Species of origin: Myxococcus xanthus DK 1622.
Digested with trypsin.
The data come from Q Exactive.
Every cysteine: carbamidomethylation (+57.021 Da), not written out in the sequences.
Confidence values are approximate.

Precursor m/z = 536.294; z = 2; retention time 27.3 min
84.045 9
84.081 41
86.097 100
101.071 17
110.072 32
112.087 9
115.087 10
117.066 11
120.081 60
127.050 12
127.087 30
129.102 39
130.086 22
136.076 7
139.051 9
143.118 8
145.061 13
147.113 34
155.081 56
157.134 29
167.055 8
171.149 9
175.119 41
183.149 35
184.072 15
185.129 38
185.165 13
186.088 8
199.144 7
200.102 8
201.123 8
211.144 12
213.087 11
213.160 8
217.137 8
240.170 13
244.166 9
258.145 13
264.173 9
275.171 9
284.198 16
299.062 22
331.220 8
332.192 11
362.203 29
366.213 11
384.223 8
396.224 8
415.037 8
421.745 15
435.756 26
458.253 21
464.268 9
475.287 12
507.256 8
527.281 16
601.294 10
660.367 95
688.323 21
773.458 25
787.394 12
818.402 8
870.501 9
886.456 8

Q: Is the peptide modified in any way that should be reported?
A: No.

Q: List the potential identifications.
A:
1. GSGPIGQLSQK (secure)

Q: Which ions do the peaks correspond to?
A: imm. L/I = 86.097 | y6+ = 660.367 | imm. K-NH3 = 84.081 | y1-H2O+ = 129.102 | y1+ = 147.113 | y3+ = 362.203 | y8++ = 435.756 | y7+ = 773.458 | y1-NH3+ = 130.086 | imm. Q = 101.071 | b3-H2O+ = 184.072 | y2-NH3+ = 258.145 | b2+ = 145.061 | b2-H2O+ = 127.050 | y4+ = 475.287 | a2+ = 117.066 | imm. Q-NH3 = 84.045 | y9++ = 464.268 | y2+ = 275.171 | y8+ = 870.501 | internal PIGQ = 396.224

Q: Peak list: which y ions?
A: y1, y2, y3, y4, y6, y7, y8 and y9.

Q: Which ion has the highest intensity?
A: At m/z 86.097 the ion is imm. L/I, which denotes the immonium ion of leucine or isoleucine.

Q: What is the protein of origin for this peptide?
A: DUF3037 domain-containing protein (MXAN_0651, Q1DEK4), residues 77 to 87.

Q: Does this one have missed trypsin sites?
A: None were missed.